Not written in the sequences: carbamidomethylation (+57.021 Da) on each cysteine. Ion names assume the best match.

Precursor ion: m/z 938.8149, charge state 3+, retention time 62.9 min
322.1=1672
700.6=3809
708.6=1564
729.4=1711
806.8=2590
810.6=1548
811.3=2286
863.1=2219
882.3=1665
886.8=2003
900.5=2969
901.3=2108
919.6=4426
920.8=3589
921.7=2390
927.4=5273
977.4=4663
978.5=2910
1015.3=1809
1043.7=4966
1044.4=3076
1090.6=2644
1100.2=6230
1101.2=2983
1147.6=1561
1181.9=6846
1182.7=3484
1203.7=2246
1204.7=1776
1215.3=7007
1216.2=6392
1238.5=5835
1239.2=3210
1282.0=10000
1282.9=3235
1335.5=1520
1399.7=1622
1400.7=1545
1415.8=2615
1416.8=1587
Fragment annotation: 977.4 = y9, 1090.6 = y10, 1203.7 = y11, 1415.8 = y13, 708.6 = y13++, 1015.3 = y18++, 1043.7 = y19++, 1100.2 = y20++, 1181.9 = y21++, 1238.5 = y22++, 1282.0 = y23++, 729.4 = b6, 1399.7 = b12, 700.6 = b12++, 806.8 = b14++, 863.1 = b15++, 919.6 = b16++, 322.1 = b3-H2O, 900.5 = b8 or y16++, 978.5 = y9 iso1, 1204.7 = y11 iso1, 1400.7 = b12 iso1, 1416.8 = y13 iso1
Candidate sequences:
1) DHSLYLGNDRVEPDLLGSTLDQQTK (99%)
Molecular formula: C120H192N34O44 | Theoretical neutral mass: 2813.3832 Da | Precursor mass error: +14.1 ppm | Intensity explained: 59% | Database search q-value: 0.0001 | Precursor neutral mass: 2813.423 Da | Order not shown by the fragments: D1-H2, N8-E12, P13-D14, G17-K25

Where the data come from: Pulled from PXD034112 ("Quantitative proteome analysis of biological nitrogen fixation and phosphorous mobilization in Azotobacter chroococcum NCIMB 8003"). Recorded for this sample: organism: Azotobacter chroococcum; strain: NCIMB 8003; material: cells. Proteins were cut into peptides with trypsin. Precursors were fragmented using CID; instrument: Orbitrap Fusion. Fragment masses are of low resolution, good to about 0.5 m/z.